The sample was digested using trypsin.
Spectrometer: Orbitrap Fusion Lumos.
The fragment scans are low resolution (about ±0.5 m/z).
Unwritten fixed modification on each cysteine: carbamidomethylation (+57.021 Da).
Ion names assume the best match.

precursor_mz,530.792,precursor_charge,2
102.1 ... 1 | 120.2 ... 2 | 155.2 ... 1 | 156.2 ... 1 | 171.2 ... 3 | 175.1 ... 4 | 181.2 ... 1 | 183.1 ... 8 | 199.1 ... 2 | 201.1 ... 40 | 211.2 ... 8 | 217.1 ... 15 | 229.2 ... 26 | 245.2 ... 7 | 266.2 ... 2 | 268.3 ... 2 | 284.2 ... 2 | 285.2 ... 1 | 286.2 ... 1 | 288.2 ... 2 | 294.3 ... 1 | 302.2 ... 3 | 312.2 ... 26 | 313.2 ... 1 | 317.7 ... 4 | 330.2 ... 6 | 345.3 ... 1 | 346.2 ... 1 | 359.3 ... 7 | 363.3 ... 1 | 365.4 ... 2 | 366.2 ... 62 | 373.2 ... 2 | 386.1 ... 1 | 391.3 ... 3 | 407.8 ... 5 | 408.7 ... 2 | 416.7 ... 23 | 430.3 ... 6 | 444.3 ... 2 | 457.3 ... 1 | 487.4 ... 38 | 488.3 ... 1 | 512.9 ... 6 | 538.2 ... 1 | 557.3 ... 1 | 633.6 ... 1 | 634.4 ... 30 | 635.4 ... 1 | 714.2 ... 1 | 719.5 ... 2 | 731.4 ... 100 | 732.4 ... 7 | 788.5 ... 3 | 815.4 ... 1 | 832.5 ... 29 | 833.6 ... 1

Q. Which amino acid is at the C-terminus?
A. R = arginine.

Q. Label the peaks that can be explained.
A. [(175.1, "y1"), (359.3, "y3"), (430.3, "y4"), (487.4, "y5"), (634.4, "y6"), (317.7, "y6^2+"), (731.4, "y7"), (366.2, "y7^2+"), (832.5, "y8"), (416.7, "y8^2+"), (229.2, "b2"), (330.2, "b3"), (407.8, "y8-H2O^2+"), (211.2, "b2-H2O"), (312.2, "b3-H2O"), (201.1, "a2"), (302.2, "a3"), (120.2, "imm F"), (488.3, "y5 isotope"), (635.4, "y6 isotope"), (732.4, "y7 isotope"), (833.6, "y8 isotope")]

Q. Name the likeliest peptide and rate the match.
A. EVTPFGAALR 99%

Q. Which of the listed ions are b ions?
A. b2 and b3.

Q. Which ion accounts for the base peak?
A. Identity of m/z 731.4: y7 - the last 7 residues (PFGAALR), charge 1+.